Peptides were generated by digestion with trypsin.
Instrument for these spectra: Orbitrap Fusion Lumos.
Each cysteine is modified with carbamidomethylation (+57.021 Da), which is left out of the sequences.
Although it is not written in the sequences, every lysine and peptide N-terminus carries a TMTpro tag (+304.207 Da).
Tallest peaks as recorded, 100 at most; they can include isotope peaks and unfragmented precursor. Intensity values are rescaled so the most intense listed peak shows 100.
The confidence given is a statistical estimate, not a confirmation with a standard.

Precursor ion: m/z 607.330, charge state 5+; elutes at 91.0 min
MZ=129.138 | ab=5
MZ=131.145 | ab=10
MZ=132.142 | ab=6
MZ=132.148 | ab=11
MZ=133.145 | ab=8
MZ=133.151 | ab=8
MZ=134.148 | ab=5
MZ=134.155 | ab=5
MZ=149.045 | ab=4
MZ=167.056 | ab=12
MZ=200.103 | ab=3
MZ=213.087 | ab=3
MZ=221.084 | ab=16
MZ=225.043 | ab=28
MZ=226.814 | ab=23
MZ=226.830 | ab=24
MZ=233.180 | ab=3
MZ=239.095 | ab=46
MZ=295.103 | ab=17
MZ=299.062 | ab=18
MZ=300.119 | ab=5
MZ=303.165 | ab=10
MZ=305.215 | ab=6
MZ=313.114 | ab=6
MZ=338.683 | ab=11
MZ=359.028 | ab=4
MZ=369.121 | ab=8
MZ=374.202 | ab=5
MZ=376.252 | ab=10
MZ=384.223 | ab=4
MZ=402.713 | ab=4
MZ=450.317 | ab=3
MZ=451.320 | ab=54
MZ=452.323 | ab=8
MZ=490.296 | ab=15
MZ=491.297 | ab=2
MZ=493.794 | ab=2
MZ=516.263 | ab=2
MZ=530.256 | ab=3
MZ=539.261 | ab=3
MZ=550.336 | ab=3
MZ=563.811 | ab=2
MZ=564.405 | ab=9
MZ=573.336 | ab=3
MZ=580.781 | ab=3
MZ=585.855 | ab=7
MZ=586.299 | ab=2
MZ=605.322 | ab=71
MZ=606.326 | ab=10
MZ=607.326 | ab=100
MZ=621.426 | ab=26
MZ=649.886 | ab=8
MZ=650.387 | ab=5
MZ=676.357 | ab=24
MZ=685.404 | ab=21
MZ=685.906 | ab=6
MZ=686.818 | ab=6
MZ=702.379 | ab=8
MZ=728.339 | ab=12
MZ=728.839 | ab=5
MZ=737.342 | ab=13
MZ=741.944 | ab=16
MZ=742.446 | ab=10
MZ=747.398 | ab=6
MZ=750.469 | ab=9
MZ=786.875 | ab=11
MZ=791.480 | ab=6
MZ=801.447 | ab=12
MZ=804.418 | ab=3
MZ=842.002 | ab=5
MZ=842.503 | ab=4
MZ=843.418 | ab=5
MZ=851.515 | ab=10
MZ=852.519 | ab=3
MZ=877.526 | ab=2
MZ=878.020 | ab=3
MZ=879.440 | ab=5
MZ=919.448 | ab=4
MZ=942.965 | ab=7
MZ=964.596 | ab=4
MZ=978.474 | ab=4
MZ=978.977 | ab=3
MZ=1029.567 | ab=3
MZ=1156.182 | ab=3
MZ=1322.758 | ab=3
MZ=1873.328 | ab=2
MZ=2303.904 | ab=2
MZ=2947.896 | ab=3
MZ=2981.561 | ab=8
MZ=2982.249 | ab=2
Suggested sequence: unassigned
Measured neutral mass: 3031.614 Da